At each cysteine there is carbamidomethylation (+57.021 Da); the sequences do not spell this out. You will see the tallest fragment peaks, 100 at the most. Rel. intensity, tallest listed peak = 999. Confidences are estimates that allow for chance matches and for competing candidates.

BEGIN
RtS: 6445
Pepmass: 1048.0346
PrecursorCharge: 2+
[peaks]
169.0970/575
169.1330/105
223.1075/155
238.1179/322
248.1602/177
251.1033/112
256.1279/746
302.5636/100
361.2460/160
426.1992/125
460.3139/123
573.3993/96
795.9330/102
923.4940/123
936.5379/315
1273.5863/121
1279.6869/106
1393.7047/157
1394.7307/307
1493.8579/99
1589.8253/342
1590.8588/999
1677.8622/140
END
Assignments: y2 +TK 248.16; y3 +L 361.25; y4 +V 460.31; y5 +I 573.40; y8 +FTD 936.54; y11 +DEV 1279.69; y12 +N 1393.70; y14 +PV 1589.83; b2 +SY 251.10; a2 223.11; PAS-H2O internal 238.12; PAS internal 256.13; PVND internal 426.20
Proposed peptide: SYPASPVNDEVFTDIVLTK (99%)
Mass error: +1.2 ppm | Bond coverage: 9 of 18 | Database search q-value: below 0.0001 | Measured neutral mass: 2094.055 Da

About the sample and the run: Sample: Microbacterium sp. Shotgun proteomics of the bacterium Microbacterium sp. Viu2A exposed to 10 µM uranyl nitrate versus an unexposed control. Cells were sampled 30 min, 4 h and 24 h after exposure, and proteins were identified against a database derived from the strain's complete genome. Sample conditions: strain: Viu2A. The digesting enzyme was trypsin. MS instrument: Q Exactive HF.